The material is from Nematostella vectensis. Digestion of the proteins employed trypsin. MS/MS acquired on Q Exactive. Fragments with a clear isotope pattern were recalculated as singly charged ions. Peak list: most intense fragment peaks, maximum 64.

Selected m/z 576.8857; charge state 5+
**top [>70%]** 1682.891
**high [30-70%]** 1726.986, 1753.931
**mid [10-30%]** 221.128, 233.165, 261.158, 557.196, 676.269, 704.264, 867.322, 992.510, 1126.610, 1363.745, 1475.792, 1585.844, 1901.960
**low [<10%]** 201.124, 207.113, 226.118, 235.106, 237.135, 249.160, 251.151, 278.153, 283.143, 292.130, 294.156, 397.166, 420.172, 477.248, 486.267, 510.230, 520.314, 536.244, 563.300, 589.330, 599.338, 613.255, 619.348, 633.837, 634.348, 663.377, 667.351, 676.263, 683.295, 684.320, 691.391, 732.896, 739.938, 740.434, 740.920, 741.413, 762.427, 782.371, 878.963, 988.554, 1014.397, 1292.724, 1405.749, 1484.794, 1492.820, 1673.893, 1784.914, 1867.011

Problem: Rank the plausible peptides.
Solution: VHC(cam)C(cam)FYFIAPTGHGLKPLDIEFMK [99%]

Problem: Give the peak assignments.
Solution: {"233.165": "internal-FI-CO", "237.135": "b2", "261.158": "internal-FI", "278.153": "y2", "397.166": "b3", "557.196": "b4", "667.351": "y5", "676.269": "a5", "704.264": "b5", "782.371": "y6", "867.322": "b6", "992.510": "y8", "1014.397": "b7", "1484.794": "y13", "1585.844": "y14", "1682.891": "y15", "1753.931": "y16", "1867.011": "y17"}

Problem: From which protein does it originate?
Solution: Septin-type G domain-containing protein (NEMVEDRAFT_v1g130720, A7ST61), residues 133 to 156.

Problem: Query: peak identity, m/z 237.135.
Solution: m/z 237.135 is due to b2, that is, the first 2 residues (VH), charge 1+.